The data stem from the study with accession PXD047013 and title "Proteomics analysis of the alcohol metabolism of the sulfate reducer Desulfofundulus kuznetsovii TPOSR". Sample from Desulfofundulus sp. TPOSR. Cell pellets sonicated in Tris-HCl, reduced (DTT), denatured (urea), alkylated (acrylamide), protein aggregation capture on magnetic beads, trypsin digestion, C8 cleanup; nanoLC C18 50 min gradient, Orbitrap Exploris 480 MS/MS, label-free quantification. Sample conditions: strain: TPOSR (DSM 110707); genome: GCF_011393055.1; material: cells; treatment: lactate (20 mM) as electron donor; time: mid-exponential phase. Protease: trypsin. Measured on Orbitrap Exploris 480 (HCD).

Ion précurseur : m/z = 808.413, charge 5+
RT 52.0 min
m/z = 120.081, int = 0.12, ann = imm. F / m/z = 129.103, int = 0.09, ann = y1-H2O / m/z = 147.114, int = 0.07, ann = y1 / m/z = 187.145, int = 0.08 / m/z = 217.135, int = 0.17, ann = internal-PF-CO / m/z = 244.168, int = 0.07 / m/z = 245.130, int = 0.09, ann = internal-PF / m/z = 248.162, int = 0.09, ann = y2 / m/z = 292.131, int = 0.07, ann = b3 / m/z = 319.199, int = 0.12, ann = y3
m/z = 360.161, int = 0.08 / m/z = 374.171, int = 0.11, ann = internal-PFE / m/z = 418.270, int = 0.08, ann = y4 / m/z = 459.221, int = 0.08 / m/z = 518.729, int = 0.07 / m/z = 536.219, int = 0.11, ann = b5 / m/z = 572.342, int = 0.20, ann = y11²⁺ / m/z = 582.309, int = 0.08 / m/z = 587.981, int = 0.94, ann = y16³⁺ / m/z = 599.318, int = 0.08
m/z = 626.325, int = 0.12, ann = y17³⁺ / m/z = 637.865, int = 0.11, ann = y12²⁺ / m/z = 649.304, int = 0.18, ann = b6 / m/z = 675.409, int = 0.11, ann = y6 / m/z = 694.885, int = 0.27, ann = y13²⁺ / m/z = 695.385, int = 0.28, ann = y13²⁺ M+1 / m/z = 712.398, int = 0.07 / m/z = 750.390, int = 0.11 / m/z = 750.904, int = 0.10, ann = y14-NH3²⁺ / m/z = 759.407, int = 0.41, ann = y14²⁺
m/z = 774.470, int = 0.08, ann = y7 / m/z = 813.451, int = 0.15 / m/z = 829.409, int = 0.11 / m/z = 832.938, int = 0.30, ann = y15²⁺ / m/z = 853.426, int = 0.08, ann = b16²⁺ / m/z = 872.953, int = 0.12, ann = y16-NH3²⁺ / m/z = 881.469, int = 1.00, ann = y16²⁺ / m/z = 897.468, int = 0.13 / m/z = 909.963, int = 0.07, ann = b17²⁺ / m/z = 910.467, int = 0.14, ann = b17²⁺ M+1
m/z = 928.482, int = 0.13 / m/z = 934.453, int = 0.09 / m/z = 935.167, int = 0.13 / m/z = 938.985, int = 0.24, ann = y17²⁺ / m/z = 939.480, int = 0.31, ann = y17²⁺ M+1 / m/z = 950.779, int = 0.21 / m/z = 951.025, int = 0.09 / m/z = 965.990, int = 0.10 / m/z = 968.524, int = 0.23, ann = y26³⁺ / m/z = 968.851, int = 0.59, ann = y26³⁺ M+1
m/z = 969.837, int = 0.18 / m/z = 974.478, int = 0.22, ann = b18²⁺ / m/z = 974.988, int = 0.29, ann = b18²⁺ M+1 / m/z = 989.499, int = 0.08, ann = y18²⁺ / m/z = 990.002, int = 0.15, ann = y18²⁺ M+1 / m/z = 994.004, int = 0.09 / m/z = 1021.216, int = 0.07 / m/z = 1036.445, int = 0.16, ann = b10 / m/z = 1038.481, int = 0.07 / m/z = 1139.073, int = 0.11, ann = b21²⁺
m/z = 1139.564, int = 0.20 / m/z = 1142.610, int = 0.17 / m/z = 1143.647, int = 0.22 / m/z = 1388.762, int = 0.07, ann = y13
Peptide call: FGSPM(+15.99)ITNDGVTIAREIELTDPFENMGAQLVKEVATK
Estimated confidence: 0.99
PTMs: oxidation on M5
Theoretical neutral mass: 4037.0126 Da